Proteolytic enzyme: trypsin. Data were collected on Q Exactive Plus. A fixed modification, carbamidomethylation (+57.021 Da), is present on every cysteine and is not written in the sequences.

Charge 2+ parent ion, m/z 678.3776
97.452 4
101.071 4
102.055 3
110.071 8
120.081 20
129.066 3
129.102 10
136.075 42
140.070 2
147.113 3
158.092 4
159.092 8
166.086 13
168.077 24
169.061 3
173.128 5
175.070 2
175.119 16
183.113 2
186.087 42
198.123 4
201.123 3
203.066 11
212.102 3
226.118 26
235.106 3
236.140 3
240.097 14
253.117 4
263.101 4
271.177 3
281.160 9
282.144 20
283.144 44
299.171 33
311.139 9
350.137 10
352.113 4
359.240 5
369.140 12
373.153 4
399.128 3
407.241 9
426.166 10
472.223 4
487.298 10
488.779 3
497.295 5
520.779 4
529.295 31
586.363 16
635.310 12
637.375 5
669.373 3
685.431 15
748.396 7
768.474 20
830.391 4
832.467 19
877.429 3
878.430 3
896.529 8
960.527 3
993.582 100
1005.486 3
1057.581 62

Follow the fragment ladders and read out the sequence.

The precursor's neutral mass is 1354.741 Da, given m/z 678.3776 and charge 2+.

Series: y; read from: C-terminus; start: water plus a proton (19.018):
y1 175.119: +156.101 = R
y3 359.240: +184.121 = maybe A + L/I; order not shown
y4 487.298: +128.058 = Q
y5 586.363: +99.065 = V
y6 685.431: +99.068 = V
y7 832.467: +147.036 = M(+15.99)
y8 960.527: +128.060 = Q
y9 1057.581: +97.054 = P
From the last y ion to the whole peptide (MH+): 298.17 = a gap, not read here

b ions read from the N-terminal end; the starting point is a proton (1.007):
b2 186.087: +185.080 = maybe A + N, or G + Q; order not shown
b3 299.171: +113.084 = L/I

What the steps support is (185.080 Da)LPQM(+15.99)VVQ(184.121 Da)R; they leave the rest open. Any L could be I.

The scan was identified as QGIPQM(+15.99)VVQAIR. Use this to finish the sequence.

QG weighs 185.080, for the gap of 185.080.
AI weighs 184.121, for the gap of 184.121.
Total: 1354.739 Da calculated, 1354.741 Da from the precursor.

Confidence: confident
Assigned peaks:
- a1, 101.071
- a2, 158.092
- b2-H2O, 168.077
- b2-NH3, 169.061
- y1, 175.119
- b2, 186.087
- int PQ-CO, 198.123
- int PQ, 226.118
- a3, 271.177
- b3-H2O, 281.160
- b3-NH3, 282.144
- b3, 299.171
- y3, 359.240
- int PQM(+15.99), 373.153
- int PQM(+15.99)V, 472.223
- y4, 487.298
- y9-CH4SO 2+, 497.295
- y9-NH3 2+, 520.779
- y9 2+, 529.295
- y5, 586.363
- prec-H2O 2+, 669.373
- y6, 685.431
- y7-CH4SO, 768.474
- y7, 832.467
- y8-CH4SO, 896.529
- y8, 960.527
- y9-CH4SO, 993.582
- y9, 1057.581